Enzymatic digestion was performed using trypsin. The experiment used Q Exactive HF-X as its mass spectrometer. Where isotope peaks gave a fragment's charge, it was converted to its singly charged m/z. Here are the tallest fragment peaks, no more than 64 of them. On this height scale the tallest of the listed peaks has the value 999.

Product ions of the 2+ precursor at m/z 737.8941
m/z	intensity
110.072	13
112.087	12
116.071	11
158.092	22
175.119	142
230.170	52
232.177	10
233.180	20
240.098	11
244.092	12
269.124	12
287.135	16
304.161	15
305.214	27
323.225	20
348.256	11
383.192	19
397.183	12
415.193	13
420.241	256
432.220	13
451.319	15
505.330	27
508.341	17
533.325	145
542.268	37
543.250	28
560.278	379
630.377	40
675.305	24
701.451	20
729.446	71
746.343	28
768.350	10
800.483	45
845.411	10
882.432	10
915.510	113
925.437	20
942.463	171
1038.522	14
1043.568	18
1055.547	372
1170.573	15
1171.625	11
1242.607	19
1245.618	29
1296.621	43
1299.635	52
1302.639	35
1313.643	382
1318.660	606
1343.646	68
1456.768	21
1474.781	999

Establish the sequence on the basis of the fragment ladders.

With m/z 737.8941 and charge 2+, the precursor has a neutral mass of 1473.774 Da.

y-ion ladder, read starting at the C-terminus, from H2O plus a proton (19.018):
y1 175.119: +156.101 = R
y2 304.161: +129.042 = E
y3 432.220: +128.059 = Q
y4 560.278: +128.058 = Q
y5 675.305: +115.027 = D
y6 746.343: +71.038 = A
y7 845.411: +99.068 = V
y8 942.463: +97.052 = P
y9 1055.547: +113.084 = L/I
What is left from the last y ion to MH+: 419.23 = D with the terminal +304.21

The b-ion series, read from the N-terminus, with a start of 1.007 (one proton):
b1 420.241: +419.234 = D with the terminal +304.21
b2 533.325: +113.084 = L/I
b3 630.377: +97.052 = P
b4 729.446: +99.069 = V
b5 800.483: +71.037 = A
b6 915.510: +115.027 = D
b7 1043.568: +128.058 = Q
b8 1171.625: +128.057 = Q
Remaining mass between the last b ion and MH+ - H2O: 285.15 = a gap that may be E + R, or V + W (this step gives no order)

[TMTpro]-DLPVADQQER matches; calculated mass 1473.775 Da. These steps cannot tell L from I.

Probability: 99%
Fragment assignments: 112.087 is imm. R-NH3; 158.092 is y1-NH3; 175.119 is y1; 244.092 is int DQ; 287.135 is y2-NH3; 304.161 is y2; 305.214 is whole tag; 383.192 is int PVAD; 415.193 is y3-NH3; 420.241 is b1; 432.220 is y3; 505.330 is a2; 533.325 is b2; 542.268 is y4-H2O; 543.250 is y4-NH3; 560.278 is y4; 630.377 is b3; 675.305 is y5; 701.451 is a4; 729.446 is b4; 746.343 is y6; 800.483 is b5; 845.411 is y7; 915.510 is b6; 925.437 is y8-NH3; 942.463 is y8; 1038.522 is y9-NH3; 1043.568 is b7; 1055.547 is y9; 1171.625 is b8; 1474.781 is p